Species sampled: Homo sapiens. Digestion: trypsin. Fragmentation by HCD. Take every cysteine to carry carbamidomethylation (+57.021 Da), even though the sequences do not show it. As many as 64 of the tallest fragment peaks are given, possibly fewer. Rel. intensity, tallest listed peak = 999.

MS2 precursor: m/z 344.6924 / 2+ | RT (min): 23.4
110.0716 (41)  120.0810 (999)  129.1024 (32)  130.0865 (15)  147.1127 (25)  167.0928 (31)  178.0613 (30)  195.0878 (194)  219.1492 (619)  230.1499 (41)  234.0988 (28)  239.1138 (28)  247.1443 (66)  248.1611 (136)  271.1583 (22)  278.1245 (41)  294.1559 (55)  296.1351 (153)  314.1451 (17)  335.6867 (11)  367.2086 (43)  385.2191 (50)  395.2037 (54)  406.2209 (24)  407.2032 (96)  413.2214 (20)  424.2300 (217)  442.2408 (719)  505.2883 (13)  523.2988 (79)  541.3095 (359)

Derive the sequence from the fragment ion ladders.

At charge 2+, a precursor m/z of 344.6924 gives a neutral mass of 687.370 Da.

y-ion ladder, read starting at the C-terminus, from H2O plus a proton (19.018):
y1 147.1127: +128.0949 = K
y2 248.1611: +101.0484 = T
y3 385.2191: +137.0580 = H
y4 442.2408: +57.0217 = G
y5 541.3095: +99.0687 = V
Spacing between the final y ion and MH+: 147.07 = F

We match the spectrum to FVGHTK, calculated mass 687.370 Da.

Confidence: 99%
Peak labels:
ion	m/z
immonium H	110.0716
immonium F	120.0810
y1-H2O	129.1024
y1-NH3	130.0865
y1	147.1127
int(GH-CO)	167.0928
int(GH)	195.0878
a2	219.1492
y2-H2O	230.1499
int(HT)	239.1138
b2	247.1443
y2	248.1611
y5^2	271.1583
int(GHT-H2O)	278.1245
int(VGH)	294.1559
int(GHT)	296.1351
parent-H2O^2	335.6867
y3-H2O	367.2086
y3	385.2191
int(VGHT)	395.2037
y4-H2O	424.2300
y4	442.2408
y5-H2O	523.2988
y5	541.3095